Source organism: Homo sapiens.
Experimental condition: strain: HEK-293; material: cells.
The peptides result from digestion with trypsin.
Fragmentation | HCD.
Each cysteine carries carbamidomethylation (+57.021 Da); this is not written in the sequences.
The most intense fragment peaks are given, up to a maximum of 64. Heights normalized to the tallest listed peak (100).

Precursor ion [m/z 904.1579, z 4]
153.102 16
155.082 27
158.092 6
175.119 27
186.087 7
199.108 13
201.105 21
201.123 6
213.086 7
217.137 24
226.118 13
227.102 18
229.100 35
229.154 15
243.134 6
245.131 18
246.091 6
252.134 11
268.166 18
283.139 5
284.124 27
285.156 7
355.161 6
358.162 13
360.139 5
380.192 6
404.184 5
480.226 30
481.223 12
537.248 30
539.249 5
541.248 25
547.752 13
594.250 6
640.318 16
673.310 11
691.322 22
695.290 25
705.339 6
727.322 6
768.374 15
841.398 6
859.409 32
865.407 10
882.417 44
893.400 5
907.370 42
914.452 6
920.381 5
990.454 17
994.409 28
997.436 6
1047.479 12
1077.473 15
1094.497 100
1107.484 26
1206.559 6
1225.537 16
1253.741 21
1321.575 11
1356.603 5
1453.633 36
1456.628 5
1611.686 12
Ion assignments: 175.119 is y1 +R, 404.184 is y3 +ND, 541.248 is y4 +H, 640.318 is y5 +V, 768.374 is y7 +GA, 882.417 is y8 +N, 997.436 is y9 +D, 1094.497 is y10 +P, 547.752 is y10²⁺, 1225.537 is y11 +M, 1453.633 is y13 +PM, 727.322 is y13²⁺, 1611.686 is y15 +GT, 158.092 is y1-NH3, 1077.473 is y10-NH3, 920.381 is y17-NH3²⁺, 155.082 is b2-H2O, 268.166 is b3-H2O, 226.118 is internal GPA, 252.134 is internal PGP, 284.124 is internal GPE, 355.161 is internal PEGA, 360.139 is internal PMM, 480.226 is internal PGPPM, 537.248 is internal PGPPMG
Sequence: ATIPGPPMGPGPAMGPEGAANMGTPMMPDNGAVHNDR - probable, 90%
Elemental formula: C150H237N45O49S5; Calculated mass: 3612.6040 Da; Precursor error: -0.4 ppm; Protein's organism: Homo sapiens; Neutral mass: 3612.602 Da; Order not fixed by the main ion series: A1-M22, G23-T24, P25-M26, G31-A32, N35-D36